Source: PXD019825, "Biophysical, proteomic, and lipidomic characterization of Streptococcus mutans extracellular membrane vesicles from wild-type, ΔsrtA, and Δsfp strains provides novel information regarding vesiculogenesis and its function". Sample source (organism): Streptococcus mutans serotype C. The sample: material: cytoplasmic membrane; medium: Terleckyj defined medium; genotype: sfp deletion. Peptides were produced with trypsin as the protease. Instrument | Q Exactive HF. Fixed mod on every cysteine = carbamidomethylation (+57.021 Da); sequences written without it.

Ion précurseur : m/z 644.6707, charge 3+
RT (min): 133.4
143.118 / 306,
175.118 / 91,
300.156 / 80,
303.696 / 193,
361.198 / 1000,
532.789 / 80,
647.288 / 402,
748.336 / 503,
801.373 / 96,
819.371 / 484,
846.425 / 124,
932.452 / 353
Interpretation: GIFNGIDALVLATGNDWR, 90%
Mods: none | Calculated mass: 1930.9901 Da | Precursor mass error: +0.1 ppm | Share of listed intensity explained: 87% | Bonds covered: 6 of 17 | Measured neutral mass: 1930.990 Da | Stretches of unproven order: G1-V10, G14-D16
What each peak is:
  361.198 y2
  748.336 y6
  819.371 y7
  647.288 y5
  932.452 y8
  143.118 a2
  175.118 y1
  300.156 int. IDA